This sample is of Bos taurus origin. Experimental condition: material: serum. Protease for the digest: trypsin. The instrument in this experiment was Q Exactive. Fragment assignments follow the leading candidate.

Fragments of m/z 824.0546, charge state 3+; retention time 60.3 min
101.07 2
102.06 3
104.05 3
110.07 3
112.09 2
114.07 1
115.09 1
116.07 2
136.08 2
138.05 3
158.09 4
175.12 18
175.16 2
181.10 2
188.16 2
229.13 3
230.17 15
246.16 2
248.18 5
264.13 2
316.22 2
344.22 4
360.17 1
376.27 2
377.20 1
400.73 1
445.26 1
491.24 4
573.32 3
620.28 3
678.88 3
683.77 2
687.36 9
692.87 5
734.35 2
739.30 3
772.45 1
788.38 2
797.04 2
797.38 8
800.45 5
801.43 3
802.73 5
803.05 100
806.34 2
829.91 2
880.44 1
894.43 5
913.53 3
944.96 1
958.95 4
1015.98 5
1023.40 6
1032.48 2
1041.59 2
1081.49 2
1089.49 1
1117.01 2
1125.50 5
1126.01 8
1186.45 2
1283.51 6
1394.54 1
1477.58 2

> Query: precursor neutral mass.
Applying (m/z − 1.00728) × 3 yields 2469.142 Da.

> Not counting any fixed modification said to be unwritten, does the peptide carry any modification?
Yes, namely a TMT 6/10/11-plex tag on the N-terminus, oxidation on M8 and carbamidomethylation on C12.

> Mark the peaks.
101.07 -> imm. Q; 102.06 -> imm. E; 104.05 -> imm. M; 112.09 -> imm. R-NH3; 136.08 -> imm. Y; 158.09 -> y1-NH3; 175.12 -> y1; 229.13 -> y2-NH3; 230.17 -> intact tag; 246.16 -> y2; 316.22 -> a1; 344.22 -> b1; 360.17 -> y3-NH3; 377.20 -> y3; 445.26 -> b2; 491.24 -> y4; 573.32 -> b3; 687.36 -> b4; 772.45 -> a5; 800.45 -> b5; 913.53 -> b6; 1041.59 -> b7

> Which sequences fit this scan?
  [+229.1629]-NTQNLLQM[+15.9949]PYGC[+57.0215]GEQNMAR	high, 98%

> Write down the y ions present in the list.
y1, y2, y3 and y4.